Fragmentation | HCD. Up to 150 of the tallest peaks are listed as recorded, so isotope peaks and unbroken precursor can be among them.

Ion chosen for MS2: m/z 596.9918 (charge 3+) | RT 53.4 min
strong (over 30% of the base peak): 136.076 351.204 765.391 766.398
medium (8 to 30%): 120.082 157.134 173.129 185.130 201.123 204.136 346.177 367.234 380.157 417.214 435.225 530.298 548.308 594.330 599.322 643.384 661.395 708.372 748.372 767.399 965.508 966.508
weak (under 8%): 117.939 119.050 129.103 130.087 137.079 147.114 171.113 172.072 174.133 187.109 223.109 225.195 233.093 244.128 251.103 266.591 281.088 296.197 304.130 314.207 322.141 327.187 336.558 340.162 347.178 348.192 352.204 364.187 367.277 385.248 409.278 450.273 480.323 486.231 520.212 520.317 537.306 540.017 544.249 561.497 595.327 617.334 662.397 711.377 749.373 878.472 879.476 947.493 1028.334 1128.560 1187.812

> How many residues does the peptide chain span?
A total of 17 residues.

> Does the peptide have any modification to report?
No, there is none to report.

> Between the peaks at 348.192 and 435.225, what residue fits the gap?
Gap: 87.033 | Match: serine (S) | Residue mass: 87.032

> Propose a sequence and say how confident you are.
IAYSLLYSIGNGSVFGK 99%

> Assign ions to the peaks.
765.391  y8
136.076  imm Y
351.204  y3
766.398  y8 iso1
708.372  y7
204.136  y2
548.308  b5
346.177  y7-NH3^2
173.129  int(SL-CO)
594.330  y6
417.214  b4-H2O
435.225  b4
661.395  b6
530.298  b5-H2O
185.130  b2
767.399  y8 iso2
157.134  a2
748.372  y8-NH3
201.123  int(SL)
965.508  y10
120.082  imm F
643.384  b6-H2O
147.114  y1
304.130  int(AYS-H2O)
296.197  int(SLL-H2O)
129.103  y1-H2O
1128.560  y11
352.204  y3 iso1
233.093  int(YS-H2O)
879.476  y9 iso1
878.472  y9
364.187  int(YSL)
450.273  y4
314.207  int(SLL)
947.493  y10-H2O
662.397  b6 iso1
749.373  y8-NH3 iso1
537.306  y5
251.103  int(YS)
520.317  a5
348.192  b3
187.109  y2-NH3
223.109  int(YS-CO)
322.141  int(AYS)
244.128  int(GSV)
172.072  int(GN)
130.087  y1-NH3
137.079  imm Y iso1
171.113  int(IG)
174.133  int(SL-CO) iso1

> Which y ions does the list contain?
y1, y2, y3, y4, y5, y6, y7, y8, y9, y10 and y11.

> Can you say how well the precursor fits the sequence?
The calculated value is m/z 596.9892, and the resulting error is +4.3 ppm.